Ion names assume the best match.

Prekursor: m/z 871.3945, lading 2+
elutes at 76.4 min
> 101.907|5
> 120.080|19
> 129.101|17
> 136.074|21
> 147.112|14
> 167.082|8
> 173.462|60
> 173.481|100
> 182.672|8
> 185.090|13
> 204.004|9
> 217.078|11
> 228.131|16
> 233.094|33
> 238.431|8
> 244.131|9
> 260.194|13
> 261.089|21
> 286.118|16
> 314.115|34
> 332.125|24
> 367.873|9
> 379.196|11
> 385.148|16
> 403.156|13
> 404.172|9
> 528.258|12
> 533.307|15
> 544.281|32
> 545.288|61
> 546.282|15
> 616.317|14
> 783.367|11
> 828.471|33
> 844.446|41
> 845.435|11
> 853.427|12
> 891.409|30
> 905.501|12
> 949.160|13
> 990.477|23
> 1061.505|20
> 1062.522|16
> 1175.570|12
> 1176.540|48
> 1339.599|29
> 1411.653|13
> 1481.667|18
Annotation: 129.101 y1-H2O, 136.074 imm Y, 147.112 y1, 233.094 a2, 260.194 y2, 261.089 b2, 314.115 b3-H2O, 332.125 b3, 385.148 b4-H2O, 403.156 b4, 533.307 y4, 891.409 y7, 990.477 y8, 1061.505 y9, 1176.540 y10, 1339.599 y11, 1481.667 y13
Proposed sequence: EMAAYDAVNDESWLK
Match confidence: high, 99%
Chemical formula: C76H112N18O27S
Calculated monoisotopic mass: 1740.7665 Da
Precursor error: +4.6 ppm
Bond coverage: 10 of 14
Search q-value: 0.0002
Protein: Malate dehydrogenase (ROHU_011259, A0A498LUN9)
Residues: 206-220
Protein's organism: Labeo rohita
Order taken from the database: E1-M2, N9-E11, S12-W13

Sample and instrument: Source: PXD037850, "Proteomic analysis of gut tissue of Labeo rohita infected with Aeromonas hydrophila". Biological source: Labeo rohita. Recorded for this sample: material: intestine tissue; treatment: vehicle (PBS injection); time: 48 hours post infection. The peptides result from digestion with trypsin. The spectra come from Orbitrap Fusion, and fragmentation was by HCD.